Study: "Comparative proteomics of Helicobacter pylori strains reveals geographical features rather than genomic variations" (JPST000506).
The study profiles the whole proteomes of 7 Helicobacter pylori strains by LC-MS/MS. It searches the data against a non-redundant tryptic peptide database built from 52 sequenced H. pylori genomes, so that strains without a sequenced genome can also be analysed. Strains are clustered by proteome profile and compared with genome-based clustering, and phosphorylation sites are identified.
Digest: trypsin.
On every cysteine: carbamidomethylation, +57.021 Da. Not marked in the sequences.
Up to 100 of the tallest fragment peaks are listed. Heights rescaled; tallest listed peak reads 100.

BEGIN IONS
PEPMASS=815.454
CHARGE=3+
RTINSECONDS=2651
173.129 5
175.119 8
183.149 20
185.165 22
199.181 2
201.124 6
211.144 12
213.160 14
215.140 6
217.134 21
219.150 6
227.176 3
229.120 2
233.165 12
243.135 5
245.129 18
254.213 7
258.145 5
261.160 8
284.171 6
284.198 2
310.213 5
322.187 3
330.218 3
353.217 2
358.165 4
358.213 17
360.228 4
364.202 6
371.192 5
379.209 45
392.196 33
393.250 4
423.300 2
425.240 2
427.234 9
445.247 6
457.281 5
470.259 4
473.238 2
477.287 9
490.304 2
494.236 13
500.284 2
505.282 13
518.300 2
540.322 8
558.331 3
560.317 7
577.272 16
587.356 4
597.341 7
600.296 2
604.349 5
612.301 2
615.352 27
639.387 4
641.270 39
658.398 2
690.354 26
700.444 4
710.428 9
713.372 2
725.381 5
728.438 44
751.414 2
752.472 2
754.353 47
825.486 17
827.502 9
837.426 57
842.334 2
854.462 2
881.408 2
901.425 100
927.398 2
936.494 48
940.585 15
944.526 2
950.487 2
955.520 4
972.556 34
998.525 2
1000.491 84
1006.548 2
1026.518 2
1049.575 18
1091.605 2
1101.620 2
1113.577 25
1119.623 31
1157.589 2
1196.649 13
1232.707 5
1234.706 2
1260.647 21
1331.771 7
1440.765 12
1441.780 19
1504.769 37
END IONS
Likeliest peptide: VLPIFSIGIPFFIVFLM[Oxidation]DGFR, low, 50% / VLPLFSIGIPFFIVFLM[Oxidation]DGFR, low, 50%
Observed mass: 2443.340 Da
Interpreted peaks for the first candidate: 173.13 is int SI-CO; 175.12 is y1; 183.15 is int LP-CO; 185.17 is a2; 201.12 is int SI; 211.14 is int LP; 213.16 is b2; 217.13 is int PF-CO; 233.17 is int IF-CO; 245.13 is int PF; 258.15 is int SIG; 261.16 is int IF; 284.20 is int IGI; 310.21 is b3; 322.19 is y2; 358.21 is int PIF; 360.23 is int FIV; 379.21 is y3; 392.20 is int PFF; 423.30 is b4; 445.25 is int PIFS; 494.24 is y4; 505.28 is int IPFF; 558.33 is int PIFSI; 577.27 is y5-CH4SO; 604.35 is int PFFIV; 615.35 is int PIFSIG; 639.39 is b6-H2O; 641.27 is y5; 690.35 is y6-CH4SO; 751.41 is int PFFIVF; 752.47 is b7-H2O; 754.35 is y6; 827.50 is b8; 837.43 is y7-CH4SO; 901.43 is y7; 936.49 is y8-CH4SO; 940.59 is b9; 1000.49 is y8; 1049.58 is y9-CH4SO; 1113.58 is y9; 1196.65 is y10-CH4SO; 1260.65 is y10; 1331.77 is b12; 1440.77 is y12-CH4SO; 1441.78 is y12-CH4SO iso1; 1504.77 is y12